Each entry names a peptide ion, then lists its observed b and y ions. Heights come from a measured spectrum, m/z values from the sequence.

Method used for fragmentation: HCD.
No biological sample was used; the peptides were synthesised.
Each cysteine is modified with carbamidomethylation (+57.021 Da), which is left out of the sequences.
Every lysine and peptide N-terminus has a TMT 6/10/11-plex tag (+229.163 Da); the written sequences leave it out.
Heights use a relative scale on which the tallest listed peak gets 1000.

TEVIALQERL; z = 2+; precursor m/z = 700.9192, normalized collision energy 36
• 288.203(769) = y(2)
• 331.218(308) = b(1)
• 417.246(154) = y(3)
• 460.260(539) = b(2)
• 545.304(77) = y(4)
• 559.329(539) = b(3)
• 635.372(539) = b(9)²⁺
• 658.388(77) = y(5)
• 672.413(692) = b(4)
• 729.425(308) = y(6)
• 743.450(1000) = b(5)
• 842.509(308) = y(7)
• 856.534(461) = b(6)
• 941.578(308) = y(8)
• 984.593(308) = b(7)
• 1070.620(308) = y(9)

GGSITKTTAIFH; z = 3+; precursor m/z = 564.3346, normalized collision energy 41
• 156.077(1000) = y(1)
• 287.192(20) = b(1)
• 303.145(180) = y(2)
• 344.213(20) = b(2)
• 416.229(20) = y(3)
• 431.245(170) = b(3)
• 501.821(200) = b(6)²⁺
• 544.329(130) = b(4)
• 552.345(240) = b(7)²⁺
• 602.869(830) = b(8)²⁺
• 638.387(720) = b(9)²⁺
• 645.377(70) = b(5)
• 694.929(120) = b(10)²⁺
• 768.464(10) = b(11)²⁺
• 1046.620(50) = y(7)
• 1204.730(20) = b(8)

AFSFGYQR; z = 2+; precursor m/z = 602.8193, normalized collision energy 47
• 175.119(1000) = y(1)
• 301.207(820) = b(1)
• 303.178(120) = y(2)
• 379.185(10) = y(6)²⁺
• 448.276(500) = b(2)
• 466.241(40) = y(3)
• 523.262(80) = y(4)
• 535.308(760) = b(3)
• 670.331(60) = y(5)
• 682.376(230) = b(4)
• 739.398(340) = b(5)
• 757.363(50) = y(6)
• 902.461(20) = b(6)
• 904.431(40) = y(7)

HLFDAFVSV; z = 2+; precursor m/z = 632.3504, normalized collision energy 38
• 118.086(60) = y(1)
• 205.118(270) = y(2)
• 304.187(20) = y(3)
• 367.229(190) = b(1)
• 371.708(1000) = b(4)²⁺
• 407.226(550) = b(5)²⁺
• 480.313(180) = b(2)
• 480.761(30) = b(6)²⁺
• 627.382(70) = b(3)
• 742.409(380) = b(4)
• 813.446(590) = b(5)
• 960.514(300) = b(6)
• 1059.583(20) = b(7)